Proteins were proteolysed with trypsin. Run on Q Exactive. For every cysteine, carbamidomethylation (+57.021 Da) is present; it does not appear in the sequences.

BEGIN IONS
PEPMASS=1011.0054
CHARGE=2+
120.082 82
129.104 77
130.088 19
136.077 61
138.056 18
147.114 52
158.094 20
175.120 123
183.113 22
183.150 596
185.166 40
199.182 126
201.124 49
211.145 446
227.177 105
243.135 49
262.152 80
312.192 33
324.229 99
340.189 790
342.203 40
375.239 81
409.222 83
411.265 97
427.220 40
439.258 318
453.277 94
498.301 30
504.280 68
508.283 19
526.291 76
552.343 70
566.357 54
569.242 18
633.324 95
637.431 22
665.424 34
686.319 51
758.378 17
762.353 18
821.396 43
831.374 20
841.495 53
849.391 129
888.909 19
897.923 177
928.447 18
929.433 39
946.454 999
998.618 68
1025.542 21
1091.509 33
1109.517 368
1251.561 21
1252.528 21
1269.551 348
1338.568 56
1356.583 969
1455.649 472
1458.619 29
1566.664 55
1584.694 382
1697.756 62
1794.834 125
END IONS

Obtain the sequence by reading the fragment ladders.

Precursor at m/z 1011.0054 and 2+, hence neutral mass 2019.996 Da.

Here is the y series, read from the C-terminus and starting from water plus a proton (19.018):
y1 175.120: +156.102 = R
y2 262.152: +87.032 = S
y3 375.239: +113.087 = L/I
y4 504.280: +129.041 = E
y5 633.324: +129.044 = E
y7 849.391: +216.067 = a gap that could be D + T, or E + S
y8 946.454: +97.063 = P
y9 1109.517: +163.063 = Y
y10 1269.551: +160.034 = C(+57.02)
y11 1356.583: +87.032 = S
y12 1455.649: +99.066 = V
y13 1584.694: +129.045 = E
y15 1794.834: +210.140 = a gap that could be L/I + P
MH+ - last y ion: 226.17 = a gap consistent with L/I + L/I

Take a proton (1.007) as the start and read the b series from the N-terminus:
b2 227.177: +226.170 = a gap consistent with L/I + L/I
b3 324.229: +97.052 = P
b5 566.357: +242.128 = a gap that could be E + L/I, or K + N
b6 665.424: +99.067 = V

Joining the ladders at b 324.229 and y 1584.694: 113.09 = L/I

From these steps alone: [gap 226.170]PLEVSCYP[gap 216.067]EELSR. I and L are not distinguished.

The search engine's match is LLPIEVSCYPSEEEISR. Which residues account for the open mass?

The gap of 226.170 is LL, calculated 226.168.
The gap of 216.067 is SE, calculated 216.075.
The peptide's calculated mass is 2019.982 Da.

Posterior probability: 0.99
Ions assigned: 136.077 [immonium Y] | 158.094 [y1-NH3] | 175.120 [y1] | 183.113 [int IS-H2O] | 183.150 [int LP-CO] | 199.182 [a2] | 201.124 [int IS] | 211.145 [int LP] | 227.177 [b2] | 243.135 [int IE] | 262.152 [y2] | 324.229 [b3] | 340.189 [int PIE] | 342.203 [int IEV] | 375.239 [y3] | 439.258 [int PIEV] | 453.277 [int LPIE] | 504.280 [y4] | 526.291 [int PIEVS] | 566.357 [b5] | 633.324 [y5] | 637.431 [a6] | 665.424 [b6] | 686.319 [int PIEVSC] | 849.391 [y7] | 888.909 [y15-H2O²⁺] | 897.923 [y15²⁺] | 928.447 [y8-H2O] | 929.433 [y8-NH3] | 946.454 [y8] | 1091.509 [y9-H2O] | 1109.517 [y9] | 1252.528 [y10-NH3] | 1269.551 [y10] | 1338.568 [y11-H2O] | 1356.583 [y11] | 1455.649 [y12] | 1584.694 [y13] | 1794.834 [y15]